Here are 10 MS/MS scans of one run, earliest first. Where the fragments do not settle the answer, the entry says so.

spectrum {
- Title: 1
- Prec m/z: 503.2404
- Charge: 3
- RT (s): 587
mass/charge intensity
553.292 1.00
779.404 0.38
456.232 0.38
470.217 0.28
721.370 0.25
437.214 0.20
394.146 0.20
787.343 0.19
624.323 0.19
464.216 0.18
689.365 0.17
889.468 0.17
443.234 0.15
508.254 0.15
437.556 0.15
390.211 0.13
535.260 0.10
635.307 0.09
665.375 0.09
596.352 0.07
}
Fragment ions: 456.232: y4+ | 553.292: y5+ +P | 624.323: y6+ +A | 721.370: y7+ +P | 889.468: y9+ +PA | 787.343: b7+ | 689.365: b7-H3PO4+
Peptide: PES(+79.97)PKPAPAPGSHR
Probability correct: 0.90

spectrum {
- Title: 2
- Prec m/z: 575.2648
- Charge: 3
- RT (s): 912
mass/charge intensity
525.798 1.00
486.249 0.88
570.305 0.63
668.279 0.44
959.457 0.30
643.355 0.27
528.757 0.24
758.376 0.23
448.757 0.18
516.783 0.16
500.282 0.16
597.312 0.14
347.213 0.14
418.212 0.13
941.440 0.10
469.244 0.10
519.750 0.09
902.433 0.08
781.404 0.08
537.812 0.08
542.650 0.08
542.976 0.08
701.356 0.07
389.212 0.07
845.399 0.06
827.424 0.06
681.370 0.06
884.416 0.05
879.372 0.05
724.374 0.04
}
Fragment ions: 389.212: y3+ +NQK | 701.356: y6+ +SQP | 758.376: y7+ +G | 845.399: y8+ +S | 902.433: y9+ +G | 959.457: y10+ +G | 528.757: y11++ +P | 668.279: b6+ | 879.372: b9+ +PGG | 469.244: y4-NH3+ | 884.416: y9-H2O+ | 941.440: y10-H2O+ | 519.750: y11-H2O++ | 570.305: b6-H3PO4+ | 724.374: b8-H3PO4+ | 781.404: b9-H3PO4+
Peptide: KFS(+79.97)PGAPGGSGSQPNQK
Probability correct: 0.90

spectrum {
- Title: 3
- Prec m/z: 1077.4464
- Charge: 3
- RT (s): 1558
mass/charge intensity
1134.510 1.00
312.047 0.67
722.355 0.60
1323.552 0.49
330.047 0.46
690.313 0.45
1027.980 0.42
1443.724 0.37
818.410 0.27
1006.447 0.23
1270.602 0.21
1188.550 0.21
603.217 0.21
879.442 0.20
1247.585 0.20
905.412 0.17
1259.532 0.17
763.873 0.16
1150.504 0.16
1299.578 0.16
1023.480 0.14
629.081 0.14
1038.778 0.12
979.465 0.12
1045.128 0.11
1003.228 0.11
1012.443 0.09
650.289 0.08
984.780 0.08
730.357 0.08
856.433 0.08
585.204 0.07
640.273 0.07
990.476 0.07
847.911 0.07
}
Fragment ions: 690.313: y6+ | 818.410: y7+ +K | 1134.510: y11+ | 1247.585: y12+ +I | 1443.724: y14+ +PV | 722.355: y14++ | 603.217: b6+ | 763.873: y15-H3PO4++ | 585.204: b6-H2O+ | 1323.552: b15-H3PO4+
Peptide: SHM(+15.99)SGSPGPGGS(+79.97)NTAPST(+79.97)PVIGGSDKPGMEEK picked at isotope +1
Probability correct: 0.30
Other contenders: SHM(+15.99)SGSPGPGGSNT(+79.97)APST(+79.97)PVIGGSDKPGMEEK picked at isotope +1, 0.20; SHM(+15.99)SGSPGPGGSNTAPS(+79.97)T(+79.97)PVIGGSDKPGMEEK picked at isotope +1, 0.10; SHM(+15.99)SGS(+79.97)PGPGGSNTAPST(+79.97)PVIGGSDKPGMEEK picked at isotope +1, 0.10

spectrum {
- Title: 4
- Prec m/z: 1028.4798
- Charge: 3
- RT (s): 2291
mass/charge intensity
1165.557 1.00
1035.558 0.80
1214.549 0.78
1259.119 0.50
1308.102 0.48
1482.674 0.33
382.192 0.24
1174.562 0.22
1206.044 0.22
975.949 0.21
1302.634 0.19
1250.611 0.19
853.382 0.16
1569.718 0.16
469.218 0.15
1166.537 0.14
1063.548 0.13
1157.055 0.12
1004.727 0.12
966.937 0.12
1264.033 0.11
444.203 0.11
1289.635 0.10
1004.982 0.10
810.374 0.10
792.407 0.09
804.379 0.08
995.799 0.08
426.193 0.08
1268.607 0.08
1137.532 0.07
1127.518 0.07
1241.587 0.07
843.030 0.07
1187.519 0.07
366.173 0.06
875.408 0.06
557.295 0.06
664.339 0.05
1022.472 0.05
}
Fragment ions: 1035.558: y9+ | 1022.472: y17++ | 1308.102: y22++ | 382.192: b3+ +MIH | 469.218: b4+ +S | 1187.519: b10+ | 792.407: y14-H3PO4++ | 1259.119: y22-H3PO4++ | 1302.634: y23-H3PO4++ | 975.949: b17-H3PO4++ | 995.799: prec-H3PO4+++ | 664.339: internal-PPQQNV
Peptide: MIHSPQMSQFQSLTHQS(+79.97)PPQQNVQPK
Probability correct: 0.50
Other contenders: MIHSPQMSQFQSLT(+79.97)HQSPPQQNVQPK, 0.05

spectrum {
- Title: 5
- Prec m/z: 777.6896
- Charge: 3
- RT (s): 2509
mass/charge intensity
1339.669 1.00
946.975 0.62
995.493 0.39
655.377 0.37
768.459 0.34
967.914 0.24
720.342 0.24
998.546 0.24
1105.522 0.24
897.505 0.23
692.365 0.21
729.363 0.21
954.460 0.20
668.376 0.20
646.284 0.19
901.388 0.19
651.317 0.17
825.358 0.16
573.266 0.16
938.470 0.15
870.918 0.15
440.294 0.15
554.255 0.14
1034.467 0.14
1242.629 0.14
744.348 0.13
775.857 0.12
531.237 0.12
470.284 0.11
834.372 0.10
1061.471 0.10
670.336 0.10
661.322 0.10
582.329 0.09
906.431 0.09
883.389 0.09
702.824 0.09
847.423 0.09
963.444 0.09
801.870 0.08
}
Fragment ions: 440.294: y4+ | 655.377: y6+ +TN | 768.459: y7+ +I | 897.505: y8+ +E | 998.546: y9+ +T | 1242.629: y11+ +DE | 1339.669: y12+ +P | 670.336: y12++ | 946.975: y17++ | 995.493: y18++ +P | 938.470: y17-NH3++
Peptide: SSS(+79.97)PPATHFPDETEITNPVPK
Probability correct: 0.50
Other contenders: S(+79.97)SSPPATHFPDETEITNPVPK, 0.20; SS(+79.97)SPPATHFPDETEITNPVPK, 0.15

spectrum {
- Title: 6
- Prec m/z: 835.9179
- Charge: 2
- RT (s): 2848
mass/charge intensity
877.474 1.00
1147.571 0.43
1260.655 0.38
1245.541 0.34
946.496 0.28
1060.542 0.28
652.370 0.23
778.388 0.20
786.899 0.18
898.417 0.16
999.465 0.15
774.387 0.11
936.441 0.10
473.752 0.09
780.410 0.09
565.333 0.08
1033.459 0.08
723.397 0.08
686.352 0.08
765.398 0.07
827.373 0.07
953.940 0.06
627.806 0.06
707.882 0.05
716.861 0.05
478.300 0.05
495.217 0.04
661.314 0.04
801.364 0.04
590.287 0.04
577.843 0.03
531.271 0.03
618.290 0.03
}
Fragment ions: 478.300: y4+ | 565.333: y5+ +S | 652.370: y6+ +S | 723.397: y7+ +A | 780.410: y8+ +G | 877.474: y9+ +P | 1245.541: y12+ +SNS(+79.97) | 946.496: y10-H3PO4+ | 473.752: y10-H3PO4++ | 1060.542: y11-H3PO4+ | 1147.571: y12-H3PO4+ | 1260.655: y13-H3PO4+
Peptide: ALQLSNS(+79.97)PGASSAFLK
Probability correct: 0.99

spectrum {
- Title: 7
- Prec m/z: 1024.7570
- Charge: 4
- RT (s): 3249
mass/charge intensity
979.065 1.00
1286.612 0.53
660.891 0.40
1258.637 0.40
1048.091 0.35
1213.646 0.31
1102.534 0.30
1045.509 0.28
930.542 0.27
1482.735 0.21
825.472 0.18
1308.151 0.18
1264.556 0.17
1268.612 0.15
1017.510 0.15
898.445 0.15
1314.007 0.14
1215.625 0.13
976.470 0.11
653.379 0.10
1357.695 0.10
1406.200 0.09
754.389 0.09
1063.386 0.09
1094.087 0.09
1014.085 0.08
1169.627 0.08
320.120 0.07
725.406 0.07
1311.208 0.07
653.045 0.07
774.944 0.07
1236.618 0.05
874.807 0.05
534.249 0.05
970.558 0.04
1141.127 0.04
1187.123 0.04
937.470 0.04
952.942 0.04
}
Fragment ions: 660.891: y12++ | 725.406: y13++ +E | 774.944: y14++ +V | 825.472: y15++ +T | 930.542: y17++ +PL | 979.065: y18++ +P | 653.045: y18+++ | 937.470: y26+++ | 970.558: y18-NH3++ | 1258.637: y24-H3PO4++ | 1268.612: b13-NH3+ | 653.379: y18+++ iso1
Peptide: RGPLSQNGSFGPSPVSGGEC(+57.02)S(+79.97)PPLTVEPPVRPLSATLNR picked at isotope +1
Probability correct: 0.30
Other contenders: RGPLS(+79.97)QN(+0.98)GSFGPSPVSGGEC(+57.02)SPPLTVEPPVRPLSATLNR, 0.10; RGPLSQNGSFGPS(+79.97)PVSGGEC(+57.02)SPPLTVEPPVRPLSATLNR picked at isotope +1, 0.05; RGPLSQNGSFGPSPVS(+79.97)GGEC(+57.02)SPPLTVEPPVRPLSATLNR picked at isotope +1, 0.05

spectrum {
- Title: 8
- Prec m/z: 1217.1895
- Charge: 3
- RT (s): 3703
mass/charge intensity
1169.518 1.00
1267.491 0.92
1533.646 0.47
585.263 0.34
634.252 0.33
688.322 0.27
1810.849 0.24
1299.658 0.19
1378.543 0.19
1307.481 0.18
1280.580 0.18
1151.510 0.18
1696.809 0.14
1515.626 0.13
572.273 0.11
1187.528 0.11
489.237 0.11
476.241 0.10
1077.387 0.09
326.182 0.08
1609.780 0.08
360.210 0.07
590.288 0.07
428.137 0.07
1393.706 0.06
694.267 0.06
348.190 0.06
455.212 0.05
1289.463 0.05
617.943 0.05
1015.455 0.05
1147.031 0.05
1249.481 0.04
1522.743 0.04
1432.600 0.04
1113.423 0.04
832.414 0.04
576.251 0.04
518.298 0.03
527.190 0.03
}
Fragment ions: 348.190: y4+ | 476.241: y6+ +GA | 688.322: y8+ +PD | 1113.423: y13+ | 1267.491: y15+ +PG | 634.252: y15++ | 1015.455: y13-H3PO4+ | 1169.518: y15-H3PO4+ | 1249.481: y15-H2O+ | 585.263: y15-H3PO4++ | 1378.543: y16-H2O+ | 455.212: internal-PLDE | 489.237: internal-PYVE
Peptide: LIPLDEEC(+57.02)SM(+15.99)DETPYVETLEPGGSGGS(+79.97)PDGAGGSK picked at isotope +2
Probability correct: 0.55
Other contenders: LIPLDEEC(+57.02)SM(+15.99)DETPYVETLEPGGS(+79.97)GGSPDGAGGSK picked at isotope +2, 0.05

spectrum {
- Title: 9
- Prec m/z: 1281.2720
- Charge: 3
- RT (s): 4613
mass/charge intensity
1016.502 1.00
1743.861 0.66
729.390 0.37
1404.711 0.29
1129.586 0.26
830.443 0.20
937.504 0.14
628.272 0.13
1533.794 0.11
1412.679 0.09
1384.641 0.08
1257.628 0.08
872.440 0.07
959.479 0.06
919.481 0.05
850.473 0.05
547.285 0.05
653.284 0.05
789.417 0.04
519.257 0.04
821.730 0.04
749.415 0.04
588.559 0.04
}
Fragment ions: 519.257: y4+ | 729.390: y6+ +PL | 830.443: y7+ +T | 959.479: y8+ +E | 1016.502: y9+ +G | 1129.586: y10+ +I | 1257.628: y11+ +Q | 1404.711: y12+ +F | 1743.861: y15+ +PIE | 872.440: y15++ | 749.415: b7+ | 850.473: b8+ +T | 937.504: b9+ +S | 919.481: b9-H2O+
Peptide: KYSLGSITSPSPISS(+79.97)PTFS(+79.97)PIEFQIGETPLSEQR picked at isotope +1
Probability correct: 0.20
Other contenders: KYSLGSITSPS(+79.97)PISSPTFS(+79.97)PIEFQIGETPLSEQR picked at isotope +1, 0.20; KYSLGSITSPS(+79.97)PISS(+79.97)PTFSPIEFQIGETPLSEQR picked at isotope +1, 0.15; KYSLGSITSPSPIS(+79.97)SPTFS(+79.97)PIEFQIGETPLSEQR picked at isotope +1, 0.05

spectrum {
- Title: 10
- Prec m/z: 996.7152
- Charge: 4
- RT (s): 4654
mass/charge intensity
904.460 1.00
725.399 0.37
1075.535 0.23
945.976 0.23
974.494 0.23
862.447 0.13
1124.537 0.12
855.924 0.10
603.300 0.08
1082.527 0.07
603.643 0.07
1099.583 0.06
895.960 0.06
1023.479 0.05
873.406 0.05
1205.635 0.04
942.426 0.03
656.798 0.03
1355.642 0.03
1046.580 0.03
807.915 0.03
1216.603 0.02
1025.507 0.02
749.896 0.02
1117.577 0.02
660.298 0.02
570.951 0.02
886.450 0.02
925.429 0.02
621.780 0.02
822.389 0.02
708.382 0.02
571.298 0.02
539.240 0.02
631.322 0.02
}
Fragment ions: 725.399: y7+ | 862.447: y8+ +H | 1046.580: y10+ +AL | 749.896: y14++ | 855.924: y16++ +PD | 570.951: y16+++ | 904.460: y17++ +P | 603.300: y17+++ | 1023.479: y19++ +GT(+79.97) | 1124.537: y21++ +TT | 886.450: b8+ | 1099.583: b10+ +NV | 708.382: y7-NH3+ | 895.960: y17-NH3++ | 945.976: y18-H3PO4++ | 974.494: y19-H3PO4++ | 1075.535: y21-H3PO4++ | 660.298: internal-PNGDYL
Peptide: LLPNGDYLNVS(+79.97)PSDAVTTGT(+79.97)PPDFFSAALHPGGEPLR picked at isotope +1
Probability correct: 0.60
Other contenders: LLPNGDYLNVSPS(+79.97)DAVTTGT(+79.97)PPDFFSAALHPGGEPLR picked at isotope +1, 0.20

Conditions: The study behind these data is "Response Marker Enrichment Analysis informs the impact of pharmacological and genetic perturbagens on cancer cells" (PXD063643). Species of origin: Homo sapiens. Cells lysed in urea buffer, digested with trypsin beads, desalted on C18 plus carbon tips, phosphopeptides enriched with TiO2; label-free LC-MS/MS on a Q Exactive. Recorded for this sample: strain: P31/FUJ; material: acute myeloid leukaemia cell line cells; health: acute myeloid leukaemia; treatment: cytarabine; dose: 2 µM; time: 2 h; extract: phosphopeptide enrichment (TiO2). Digest: trypsin. Data were collected on Q Exactive.